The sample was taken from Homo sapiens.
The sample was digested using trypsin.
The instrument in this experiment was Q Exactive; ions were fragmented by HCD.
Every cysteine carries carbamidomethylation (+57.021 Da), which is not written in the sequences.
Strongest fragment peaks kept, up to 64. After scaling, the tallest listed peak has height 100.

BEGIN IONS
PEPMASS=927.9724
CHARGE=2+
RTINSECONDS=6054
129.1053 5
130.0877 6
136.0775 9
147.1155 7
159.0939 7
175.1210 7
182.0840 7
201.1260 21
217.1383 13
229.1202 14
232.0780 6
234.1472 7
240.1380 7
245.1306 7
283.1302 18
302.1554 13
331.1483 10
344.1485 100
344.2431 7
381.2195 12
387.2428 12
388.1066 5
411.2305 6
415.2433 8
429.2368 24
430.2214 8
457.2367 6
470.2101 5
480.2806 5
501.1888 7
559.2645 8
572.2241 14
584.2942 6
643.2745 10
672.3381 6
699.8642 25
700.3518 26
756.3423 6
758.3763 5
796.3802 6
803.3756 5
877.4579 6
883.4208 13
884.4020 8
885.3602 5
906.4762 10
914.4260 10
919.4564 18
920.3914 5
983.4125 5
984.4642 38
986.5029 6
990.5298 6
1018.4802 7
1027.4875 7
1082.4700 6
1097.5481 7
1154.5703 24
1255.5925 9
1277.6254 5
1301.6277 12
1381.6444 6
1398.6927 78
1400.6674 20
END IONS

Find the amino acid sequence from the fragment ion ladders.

Converting the precursor at m/z 927.9724 (2+) to neutral mass gives 1853.930 Da.

Starting from water plus a proton (19.018), the y series reads from the C-terminus:
y1 147.1155: +128.0977 = K
y2 234.1472: +87.0317 = S
y3 381.2195: +147.0723 = F
y4 480.2806: +99.0611 = V
y? 796.3802: +316.0996 = an unread stretch
y? 883.4208: +87.0406 = S
y? 984.4642: +101.0434 = T
y? 1097.5481: +113.0839 = L/I
y? 1154.5703: +57.0222 = G
y? 1301.6277: +147.0574 = F
y? 1398.6927: +97.0650 = P
MH+ - last y ion: 456.24 = an unread stretch

b ions read from the N-terminal end; the starting point is a proton (1.007):
b2 229.1202: +228.1129 = a mass that would fit D + L/I, or E + V, or M + P
b3 344.1485: +115.0283 = D
b4 457.2367: +113.0882 = L/I
b? 758.3763: +301.1396 = an unread stretch

Together the steps give {228.1129}DLPFGLTS{316.0996}VFSK, with each open stretch written as its mass. Each L may be isoleucine.

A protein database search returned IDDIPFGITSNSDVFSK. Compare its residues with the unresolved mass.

ID weighs 228.111, for the gap of 228.1129.
NSD weighs 316.102, for the gap of 316.0996.
The whole peptide comes to 1853.905 Da, against 1853.930 measured.

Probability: 99%
Annotation:
- b3, 344.1485
- y13, 1398.6927
- y9, 984.4642
- y13++, 699.8642
- a4, 429.2368
- y11, 1154.5703
- a2, 201.1260
- parent-NH3++, 919.4564
- b2, 229.1202
- y8, 883.4208
- y12, 1301.6277
- y3, 381.2195
- internal PF, 245.1306
- y2, 234.1472
- y1, 147.1155
- y10, 1097.5481
- y7, 796.3802
- b4, 457.2367
- y13-NH3, 1381.6444
- y1-NH3, 130.0877
- y4, 480.2806
- b7, 758.3763